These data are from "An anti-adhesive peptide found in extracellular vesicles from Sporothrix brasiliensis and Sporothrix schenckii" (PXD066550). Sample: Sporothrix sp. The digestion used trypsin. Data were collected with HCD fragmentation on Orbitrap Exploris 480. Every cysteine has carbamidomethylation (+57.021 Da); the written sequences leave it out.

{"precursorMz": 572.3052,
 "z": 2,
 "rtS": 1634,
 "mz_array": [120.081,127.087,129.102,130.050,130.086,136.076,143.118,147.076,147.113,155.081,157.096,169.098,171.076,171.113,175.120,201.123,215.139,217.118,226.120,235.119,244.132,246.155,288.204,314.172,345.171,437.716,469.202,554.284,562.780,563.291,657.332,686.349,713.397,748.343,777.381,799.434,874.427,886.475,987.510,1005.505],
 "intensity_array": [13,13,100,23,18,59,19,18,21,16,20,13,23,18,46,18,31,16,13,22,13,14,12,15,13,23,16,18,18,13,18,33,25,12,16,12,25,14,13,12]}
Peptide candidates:
1. GVTSISVDTHK: near certain, 99%
Chemical formula: C48H82N14O18
Calculated monoisotopic mass: 1142.5932 Da
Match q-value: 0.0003
Peak assignments: 129.102 -> a(2), 686.349 -> y(6), 147.113 -> y(1), 157.096 -> b(2), 130.086 -> y(1)-NH3, 886.475 -> y(8), 987.510 -> y(9), 345.171 -> b(4), 563.291 -> precursor-H2O++, 799.434 -> y(7)